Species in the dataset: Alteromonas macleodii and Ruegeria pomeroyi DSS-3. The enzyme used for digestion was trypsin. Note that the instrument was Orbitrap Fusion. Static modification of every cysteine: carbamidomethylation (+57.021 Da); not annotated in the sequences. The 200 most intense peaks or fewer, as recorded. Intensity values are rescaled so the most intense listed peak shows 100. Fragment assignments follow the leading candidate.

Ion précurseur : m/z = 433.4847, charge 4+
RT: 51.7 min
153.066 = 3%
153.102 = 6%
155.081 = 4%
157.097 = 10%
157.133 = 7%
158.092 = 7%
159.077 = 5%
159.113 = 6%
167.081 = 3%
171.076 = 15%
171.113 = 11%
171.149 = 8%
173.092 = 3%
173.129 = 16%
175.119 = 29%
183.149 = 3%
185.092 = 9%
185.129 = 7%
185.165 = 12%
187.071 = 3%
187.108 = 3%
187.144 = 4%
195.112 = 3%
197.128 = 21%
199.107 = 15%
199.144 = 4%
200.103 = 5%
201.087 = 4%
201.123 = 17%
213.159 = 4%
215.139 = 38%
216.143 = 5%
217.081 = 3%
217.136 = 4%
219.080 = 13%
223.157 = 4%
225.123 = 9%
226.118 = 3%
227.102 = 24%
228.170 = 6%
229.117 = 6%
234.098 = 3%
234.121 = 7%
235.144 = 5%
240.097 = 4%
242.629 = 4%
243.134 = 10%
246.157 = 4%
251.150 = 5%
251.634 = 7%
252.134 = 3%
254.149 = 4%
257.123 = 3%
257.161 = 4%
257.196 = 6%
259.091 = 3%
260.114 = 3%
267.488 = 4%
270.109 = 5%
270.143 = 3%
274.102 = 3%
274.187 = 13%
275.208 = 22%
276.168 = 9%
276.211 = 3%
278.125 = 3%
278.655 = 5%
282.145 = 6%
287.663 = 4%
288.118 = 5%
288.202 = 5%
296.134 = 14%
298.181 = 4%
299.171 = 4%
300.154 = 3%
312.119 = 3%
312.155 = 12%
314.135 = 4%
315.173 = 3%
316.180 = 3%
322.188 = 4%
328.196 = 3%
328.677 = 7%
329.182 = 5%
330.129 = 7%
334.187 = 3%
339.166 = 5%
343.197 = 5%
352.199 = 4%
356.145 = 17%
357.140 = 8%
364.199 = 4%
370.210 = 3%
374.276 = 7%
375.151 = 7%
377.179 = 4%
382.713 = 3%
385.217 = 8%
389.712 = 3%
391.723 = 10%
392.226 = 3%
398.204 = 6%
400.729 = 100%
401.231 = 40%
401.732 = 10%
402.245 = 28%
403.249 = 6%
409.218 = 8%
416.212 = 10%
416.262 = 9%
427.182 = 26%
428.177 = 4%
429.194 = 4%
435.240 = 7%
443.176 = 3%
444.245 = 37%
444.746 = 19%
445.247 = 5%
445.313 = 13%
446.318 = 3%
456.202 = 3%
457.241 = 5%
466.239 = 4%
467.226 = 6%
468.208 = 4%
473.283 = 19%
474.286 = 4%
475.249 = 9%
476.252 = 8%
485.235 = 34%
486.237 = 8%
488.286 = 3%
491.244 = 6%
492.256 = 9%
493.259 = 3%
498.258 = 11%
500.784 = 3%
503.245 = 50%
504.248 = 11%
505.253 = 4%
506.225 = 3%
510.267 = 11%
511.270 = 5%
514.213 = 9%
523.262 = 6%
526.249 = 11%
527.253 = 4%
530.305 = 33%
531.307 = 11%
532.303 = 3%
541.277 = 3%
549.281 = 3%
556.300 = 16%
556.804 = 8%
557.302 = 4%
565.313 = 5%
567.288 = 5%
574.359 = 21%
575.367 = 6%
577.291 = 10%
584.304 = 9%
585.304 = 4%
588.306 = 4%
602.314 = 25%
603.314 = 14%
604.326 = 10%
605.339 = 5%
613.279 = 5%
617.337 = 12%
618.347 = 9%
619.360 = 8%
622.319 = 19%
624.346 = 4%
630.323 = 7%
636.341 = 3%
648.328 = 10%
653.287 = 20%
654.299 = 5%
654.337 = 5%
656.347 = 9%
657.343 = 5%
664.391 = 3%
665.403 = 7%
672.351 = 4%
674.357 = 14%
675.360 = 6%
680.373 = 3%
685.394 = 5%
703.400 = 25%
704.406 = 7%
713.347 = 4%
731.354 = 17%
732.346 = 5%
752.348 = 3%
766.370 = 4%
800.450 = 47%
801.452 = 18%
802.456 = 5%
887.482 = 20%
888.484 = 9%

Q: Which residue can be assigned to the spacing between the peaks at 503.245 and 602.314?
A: Between the peaks lies a gap of 99.069, matching valine (V), for which the residue mass is 99.068.

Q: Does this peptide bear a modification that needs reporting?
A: None to report.

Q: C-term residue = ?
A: Lysine, K.

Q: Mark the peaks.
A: 275.208 = y2 +KK | 374.276 = y3 +V | 445.313 = y4 +A | 574.359 = y5 +E | 703.400 = y6 +E | 352.199 = y6++ | 800.450 = y7 +P | 400.729 = y7++ | 267.488 = y7+++ | 887.482 = y8 +S | 444.245 = y8++ | 500.784 = y9++ +L | 565.313 = y10++ +E | 416.212 = b4 | 503.245 = b5 +S | 602.314 = b6 +V | 731.354 = b7 +E | 466.239 = b9++ +LS | 257.196 = y2-H2O | 343.197 = y6-H2O++ | 391.723 = y7-H2O++ | 435.240 = y8-H2O++ | 556.300 = y10-H2O++ | 270.143 = b3-NH3 | 398.204 = b4-H2O | 485.235 = b5-H2O | 584.304 = b6-H2O | 713.347 = b7-H2O | 475.249 = a5 | 270.109 = internal TGE-H2O | 274.102 = internal GES | 282.145 = internal EAV-H2O | 288.118 = internal TGE | 300.154 = internal EAV | 312.119 = internal EEA-H2O | 314.135 = internal SPE | 330.129 = internal EEA | 356.145 = internal PEE | 375.151 = internal TGES | 427.182 = internal PEEA | 429.194 = internal EEAV | 443.176 = internal SPEE | 526.249 = internal PEEAV | 276.211 = y2 isotope | 392.226 = y7-H2O++ isotope | 401.231 = y7++ isotope | 401.732 = y7++ 2nd isotope | 444.746 = y8++ isotope | 445.247 = y8++ 2nd isotope | 446.318 = y4 isotope | 486.237 = b5-H2O isotope | 504.248 = b5 isotope | 505.253 = b5 2nd isotope | 527.253 = internal PEEAV isotope | 556.804 = y10-H2O++ isotope | 557.302 = y10-H2O++ 2nd isotope | 575.367 = y5 isotope | 585.304 = b6-H2O isotope | 603.314 = b6 isotope | 704.406 = y6 isotope | 801.452 = y7 isotope | 802.456 = y7 2nd isotope | 888.484 = y8 isotope

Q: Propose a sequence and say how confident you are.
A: KTGESVELSPEEAVKK (almost certain)

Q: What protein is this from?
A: Proline--tRNA ligase (proS, Q5LUD3, Ruegeria pomeroyi), residues 422 to 437.